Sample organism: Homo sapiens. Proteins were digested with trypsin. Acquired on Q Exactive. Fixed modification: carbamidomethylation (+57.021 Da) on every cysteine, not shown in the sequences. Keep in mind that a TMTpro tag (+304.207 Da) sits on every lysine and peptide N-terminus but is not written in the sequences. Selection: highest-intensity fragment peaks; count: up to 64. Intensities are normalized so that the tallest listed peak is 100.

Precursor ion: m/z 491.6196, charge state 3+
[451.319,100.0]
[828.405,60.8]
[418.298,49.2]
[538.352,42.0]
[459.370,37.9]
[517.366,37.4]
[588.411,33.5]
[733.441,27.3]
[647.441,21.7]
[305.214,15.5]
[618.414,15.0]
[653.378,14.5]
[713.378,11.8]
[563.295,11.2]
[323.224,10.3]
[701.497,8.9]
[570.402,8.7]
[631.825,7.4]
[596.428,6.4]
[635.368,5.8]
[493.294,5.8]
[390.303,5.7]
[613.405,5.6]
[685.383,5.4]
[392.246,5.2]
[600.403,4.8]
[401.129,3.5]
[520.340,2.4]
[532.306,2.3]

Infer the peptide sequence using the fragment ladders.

The precursor ion at m/z 491.6196 carries charge 3+, so its neutral mass is 1471.837 Da.

With water plus a proton (19.018) as the starting point, the y ladder from the C-terminus reads:
y1 451.319: +432.301 = K(+304.21)
y2 538.352: +87.033 = S
y3 653.378: +115.026 = D
From the last y ion up to MH+: 819.47 = a gap, left open

Take a proton (1.007) as the start and read the b series from the N-terminus:
b1 418.298: +417.291 = L/I with the terminal +304.21
b2 517.366: +99.068 = V
b3 618.414: +101.048 = T
b4 733.441: +115.027 = D

The complement of y 653.378 lies 87.03 from b 733.441: S

The peptide matched here is IVTDSDSK; its mass is calculated as 1471.838 Da. Note that the steps do not separate L from I.

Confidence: firm
Peak labels: 451.319 (y1); 418.298 (b1); 538.352 (y2); 517.366 (b2); 733.441 (b4); 305.214 (intact tag); 618.414 (b3); 653.378 (y3); 635.368 (y3-H2O); 390.303 (a1); 600.403 (b3-H2O); 520.340 (y2-H2O)